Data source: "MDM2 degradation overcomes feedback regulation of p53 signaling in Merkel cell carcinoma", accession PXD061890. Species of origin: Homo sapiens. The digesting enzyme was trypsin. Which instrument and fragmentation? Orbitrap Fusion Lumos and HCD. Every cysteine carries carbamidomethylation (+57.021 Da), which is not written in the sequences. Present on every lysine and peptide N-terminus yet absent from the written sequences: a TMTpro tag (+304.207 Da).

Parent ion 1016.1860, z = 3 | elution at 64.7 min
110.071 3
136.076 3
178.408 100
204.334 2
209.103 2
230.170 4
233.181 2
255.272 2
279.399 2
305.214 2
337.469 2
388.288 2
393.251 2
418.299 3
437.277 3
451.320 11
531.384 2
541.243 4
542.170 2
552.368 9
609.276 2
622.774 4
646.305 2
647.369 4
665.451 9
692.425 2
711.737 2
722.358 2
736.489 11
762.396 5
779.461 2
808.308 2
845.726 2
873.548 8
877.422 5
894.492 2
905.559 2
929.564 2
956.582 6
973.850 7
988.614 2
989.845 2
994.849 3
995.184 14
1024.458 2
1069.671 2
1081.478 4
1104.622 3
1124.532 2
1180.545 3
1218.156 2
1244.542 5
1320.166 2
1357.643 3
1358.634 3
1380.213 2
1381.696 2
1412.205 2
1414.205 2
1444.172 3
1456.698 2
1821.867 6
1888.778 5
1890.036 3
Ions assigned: 451.320 [y1] | 552.368 [y2] | 665.451 [y3] | 736.489 [y4] | 873.548 [y5] | 437.277 [y5 2+] | 647.369 [b3] | 762.396 [b4] | 877.422 [b5] | 1024.458 [b6] | 1081.478 [b7] | 1244.542 [b8] | 1456.698 [b10] | 956.582 [y6-CH4SO] | 1069.671 [y7-CH4SO] | 1180.545 [b8-CH4SO] | 994.849 [parent-CH4SO 3+] | 110.071 [imm(H)] | 136.076 [imm(Y)] | 305.214 [tag ion]
Likeliest peptide: DNLDDM[+15.9949]GYIVENDVIM[+15.9949]HALTK
Confidence in the match: almost certain, 99%
Modified residues: oxidation on M6 and oxidation on M16; Calculated monoisotopic mass: 3045.5284 Da; Intensity explained: 31%; Bond coverage: 12 of 20; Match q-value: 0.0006; Species: Homo sapiens; Neutral mass: 3045.536 Da